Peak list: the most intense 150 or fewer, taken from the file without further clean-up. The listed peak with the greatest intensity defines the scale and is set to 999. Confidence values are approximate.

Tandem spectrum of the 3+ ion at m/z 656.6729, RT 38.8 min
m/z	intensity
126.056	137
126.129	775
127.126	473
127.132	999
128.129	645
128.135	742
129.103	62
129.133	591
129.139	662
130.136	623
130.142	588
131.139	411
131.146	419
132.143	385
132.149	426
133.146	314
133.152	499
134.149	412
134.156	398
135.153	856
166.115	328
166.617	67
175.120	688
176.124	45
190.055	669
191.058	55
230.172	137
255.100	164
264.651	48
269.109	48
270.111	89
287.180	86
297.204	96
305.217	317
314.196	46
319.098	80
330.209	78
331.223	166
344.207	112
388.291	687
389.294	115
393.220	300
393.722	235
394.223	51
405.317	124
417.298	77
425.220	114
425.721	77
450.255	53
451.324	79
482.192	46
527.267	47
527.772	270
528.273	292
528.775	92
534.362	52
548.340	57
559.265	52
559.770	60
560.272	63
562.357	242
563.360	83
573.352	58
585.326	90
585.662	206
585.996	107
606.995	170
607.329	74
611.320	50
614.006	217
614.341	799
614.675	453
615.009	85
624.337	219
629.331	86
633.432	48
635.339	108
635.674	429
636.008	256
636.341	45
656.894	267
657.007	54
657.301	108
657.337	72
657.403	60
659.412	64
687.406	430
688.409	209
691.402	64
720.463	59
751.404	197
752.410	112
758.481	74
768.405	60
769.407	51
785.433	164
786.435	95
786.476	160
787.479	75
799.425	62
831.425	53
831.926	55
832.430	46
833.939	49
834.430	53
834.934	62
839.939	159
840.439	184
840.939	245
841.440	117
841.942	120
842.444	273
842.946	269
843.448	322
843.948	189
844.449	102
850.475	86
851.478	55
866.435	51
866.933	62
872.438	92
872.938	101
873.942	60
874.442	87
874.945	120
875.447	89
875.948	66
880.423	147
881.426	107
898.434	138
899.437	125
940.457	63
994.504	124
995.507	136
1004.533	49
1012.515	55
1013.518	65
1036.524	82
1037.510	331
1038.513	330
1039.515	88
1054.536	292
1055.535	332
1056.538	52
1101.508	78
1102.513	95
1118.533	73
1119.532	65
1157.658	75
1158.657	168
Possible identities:
  [Acetyl]-M[Oxidation]EK[TMTpro]VPGDM[Oxidation]EIERR	secure, 99%
Molecular formula: C75[13C]7H139N21[15N]2O28S2
Monoisotopic mass: 1966.9777 Da
Error: +9.7 ppm
Intensity explained: 60%
Cleavages seen: 8 of 12
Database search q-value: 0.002
Protein match: Cytoglobin (Cygb, Q9CX80)
Location: 1-13
Protein's organism: Mus musculus
Measured neutral mass: 1966.997 Da
Order taken from the database: P5-D7, M8-E9, I10-E11
Labelled peaks:
| m/z | ion |
|---|---|
| 175.120 | y1 |
| 331.223 | y2 |
| 166.115 | y2^2+ |
| 573.352 | y4 |
| 287.180 | y4^2+ |
| 425.220 | y6^2+ |
| 1118.533 | y9 |
| 559.770 | y9^2+ |
| 190.055 | b1 |
| 319.098 | b2 |
| 751.404 | b3 |
| 850.475 | b4 |
| 314.196 | y2-NH3 |
| 785.433 | y6-CH4SO |
| 831.425 | y6-H2O |
| 393.220 | y6-CH4SO^2+ |
| 1054.536 | y9-CH4SO |
| 1101.508 | y9-NH3 |
| 527.772 | y9-CH4SO^2+ |
| 255.100 | b2-CH4SO |
| 687.406 | b3-CH4SO |
| 786.476 | b4-CH4SO |
| 635.339 | parent-CH4SO^3+ |
| 270.111 | int(PGD) |
| 758.481 | int(EK[TMTpro]VP) |
| 305.217 | cleaved tag |
| 126.129 | reporter ion |
| 127.126 | reporter ion |
| 127.132 | reporter ion |
| 128.129 | reporter ion |
| 128.135 | reporter ion |
| 129.133 | reporter ion |
| 129.139 | reporter ion |
| 130.136 | reporter ion |
| 130.142 | reporter ion |
| 131.139 | reporter ion |
| 131.146 | reporter ion |
| 132.143 | reporter ion |
| 132.149 | reporter ion |
| 133.146 | reporter ion |
| 133.152 | reporter ion |
| 134.149 | reporter ion |
| 134.156 | reporter ion |
| 135.153 | reporter ion |
| 166.617 | y2^2+ M+1 |
| 176.124 | y1 M+1 |
| 191.058 | b1 M+1 |
| 393.722 | y6-CH4SO^2+ M+1 |
| 394.223 | y6-CH4SO^2+ M+2 |
| 425.721 | y6^2+ M+1 |
| 528.273 | y9-CH4SO^2+ M+1 |
| 528.775 | y9-CH4SO^2+ M+2 |
| 560.272 | y9^2+ M+1 |
| 688.409 | b3-CH4SO M+1 |
| 752.410 | b3 M+1 |
| 786.435 | y6-CH4SO M+1 |
| 787.479 | b4-CH4SO M+1 |
| 832.430 | y6-H2O M+1 |
| 851.478 | b4 M+1 |
| 1055.535 | y9-CH4SO M+1 |
| 1056.538 | y9-CH4SO M+2 |
| 1102.513 | y9-NH3 M+1 |
| 1119.532 | y9 M+1 |

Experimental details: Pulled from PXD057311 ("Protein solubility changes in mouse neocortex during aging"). The sample was prepared from Mus musculus. Sample conditions: run type: fraction series; material: neocortex; fraction: basic pH fraction 20. The proteins underwent trypsin digestion. Acquired on Orbitrap Exploris 480 with HCD.